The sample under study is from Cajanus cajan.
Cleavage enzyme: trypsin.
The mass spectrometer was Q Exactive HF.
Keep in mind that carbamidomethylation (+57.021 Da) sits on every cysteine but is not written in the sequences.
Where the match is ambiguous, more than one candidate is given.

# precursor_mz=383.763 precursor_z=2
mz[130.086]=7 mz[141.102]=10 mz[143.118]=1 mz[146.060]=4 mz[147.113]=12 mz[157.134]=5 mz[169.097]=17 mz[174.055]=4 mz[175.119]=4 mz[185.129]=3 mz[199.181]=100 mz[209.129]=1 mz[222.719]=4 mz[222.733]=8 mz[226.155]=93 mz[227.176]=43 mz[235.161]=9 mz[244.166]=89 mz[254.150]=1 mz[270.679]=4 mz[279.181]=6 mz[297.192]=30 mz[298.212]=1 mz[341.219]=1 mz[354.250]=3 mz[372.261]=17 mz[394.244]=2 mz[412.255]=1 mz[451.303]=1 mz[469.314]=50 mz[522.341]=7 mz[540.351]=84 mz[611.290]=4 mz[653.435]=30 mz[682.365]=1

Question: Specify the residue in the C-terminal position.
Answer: Lysine, i.e. K.

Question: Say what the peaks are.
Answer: {"y_1 +K": 147.113, "y_2 +P": 244.166, "y_3 +K": 372.261, "y_4 +P": 469.314, "y_4²⁺": 235.161, "y_5 +A": 540.351, "y_5²⁺": 270.679, "y_6 +L": 653.435, "b_2 +LL": 227.176, "b_3 +A": 298.212, "y_1-NH3": 130.086, "y_2-H2O": 226.155, "y_3-H2O": 354.250, "y_4-H2O": 451.303, "a_2": 199.181, "int AP-CO": 141.102, "int LA-CO": 157.134, "int AP": 169.097, "int LA": 185.129, "int APK": 297.192, "int APKP": 394.244}

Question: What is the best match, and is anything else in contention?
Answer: {"LLAPKPK": "secure, 99%"}

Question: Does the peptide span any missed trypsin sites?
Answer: None.

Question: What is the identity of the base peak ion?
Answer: The signal at m/z 199.181 corresponds to a_2, namely the first 2 residues (LL), charge 1+, minus CO.

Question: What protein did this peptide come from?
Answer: Enoyl reductase (ER) domain-containing protein (KK1_001103, A0A151SJE7), residues 115 to 121.